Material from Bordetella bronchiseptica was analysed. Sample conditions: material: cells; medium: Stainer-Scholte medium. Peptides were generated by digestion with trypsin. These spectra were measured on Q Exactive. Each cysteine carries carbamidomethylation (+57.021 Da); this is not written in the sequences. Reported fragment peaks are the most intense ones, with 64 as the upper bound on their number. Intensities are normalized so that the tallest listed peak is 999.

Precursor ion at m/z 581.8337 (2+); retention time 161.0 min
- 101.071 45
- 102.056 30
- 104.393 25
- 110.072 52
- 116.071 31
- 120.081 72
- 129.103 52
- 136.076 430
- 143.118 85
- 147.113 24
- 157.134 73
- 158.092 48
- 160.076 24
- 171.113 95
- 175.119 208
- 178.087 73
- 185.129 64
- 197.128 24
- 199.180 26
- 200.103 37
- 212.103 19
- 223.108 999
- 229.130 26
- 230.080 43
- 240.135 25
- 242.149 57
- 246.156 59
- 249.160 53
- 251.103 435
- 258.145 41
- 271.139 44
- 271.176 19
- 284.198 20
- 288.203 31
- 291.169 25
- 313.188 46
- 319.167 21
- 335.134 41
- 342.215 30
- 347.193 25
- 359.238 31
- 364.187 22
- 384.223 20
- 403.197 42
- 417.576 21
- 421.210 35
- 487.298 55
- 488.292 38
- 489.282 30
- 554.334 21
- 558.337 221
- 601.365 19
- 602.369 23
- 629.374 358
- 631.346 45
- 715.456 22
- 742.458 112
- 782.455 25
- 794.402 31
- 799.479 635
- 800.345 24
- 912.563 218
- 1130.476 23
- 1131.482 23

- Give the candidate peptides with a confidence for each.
  SYIGLAAQLAR
Confidence in the match: high

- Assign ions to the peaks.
  101.071 -> imm. Q, 136.076 -> imm. Y, 143.118 -> int IG-CO, 157.134 -> int LA-CO, 158.092 -> y1-NH3, 171.113 -> int IG, 175.119 -> y1, 185.129 -> int LA, 200.103 -> int AQ, 223.108 -> a2, 229.130 -> y2-NH3, 242.149 -> int QL, 246.156 -> y2, 251.103 -> b2, 271.139 -> int AAQ, 284.198 -> int IGL, 313.188 -> int AQL, 342.215 -> y3-NH3, 359.238 -> y3, 364.187 -> b3, 384.223 -> int LAAQ, 403.197 -> b4-H2O, 421.210 -> b4, 487.298 -> y4, 558.337 -> y5, 629.374 -> y6, 742.458 -> y7, 782.455 -> y8-NH3, 799.479 -> y8, 912.563 -> y9

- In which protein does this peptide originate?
  Adenylosuccinate lyase (purB, A0ABR4RCY5), residues 446 to 456.